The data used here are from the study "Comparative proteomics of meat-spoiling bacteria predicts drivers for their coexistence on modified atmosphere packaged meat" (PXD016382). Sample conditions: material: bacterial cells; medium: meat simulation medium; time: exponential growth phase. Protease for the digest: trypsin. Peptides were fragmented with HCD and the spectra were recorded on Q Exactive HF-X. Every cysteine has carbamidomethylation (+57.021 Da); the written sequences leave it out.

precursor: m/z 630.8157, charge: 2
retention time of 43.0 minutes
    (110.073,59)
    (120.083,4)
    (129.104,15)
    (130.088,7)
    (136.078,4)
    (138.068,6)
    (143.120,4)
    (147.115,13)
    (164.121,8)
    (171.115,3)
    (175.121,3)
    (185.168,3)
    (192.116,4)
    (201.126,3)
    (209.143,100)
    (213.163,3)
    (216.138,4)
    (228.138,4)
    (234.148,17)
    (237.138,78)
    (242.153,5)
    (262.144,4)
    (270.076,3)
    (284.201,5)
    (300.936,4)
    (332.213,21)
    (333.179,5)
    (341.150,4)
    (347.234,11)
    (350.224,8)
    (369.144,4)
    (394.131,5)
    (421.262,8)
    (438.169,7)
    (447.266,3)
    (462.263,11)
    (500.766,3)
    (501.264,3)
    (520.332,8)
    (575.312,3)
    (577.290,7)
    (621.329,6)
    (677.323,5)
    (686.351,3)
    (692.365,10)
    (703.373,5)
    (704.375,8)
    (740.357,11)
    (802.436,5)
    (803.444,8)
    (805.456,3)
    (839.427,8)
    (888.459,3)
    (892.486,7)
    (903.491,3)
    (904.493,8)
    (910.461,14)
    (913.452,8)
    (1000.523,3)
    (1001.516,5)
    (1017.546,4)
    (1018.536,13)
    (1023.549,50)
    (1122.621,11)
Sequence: DN[Ammonia-loss]GVSISSVAGSGK
Conf.: 0.35
Other possibilities: none of these (confidence 0.65)
Peak labels: y1-H2O 129.104, y1-NH3 130.088, y1 147.115, b3 270.076, a4 341.150, b4 369.144, b5-H2O 438.169, y8 692.365, y9 805.456, y10 892.486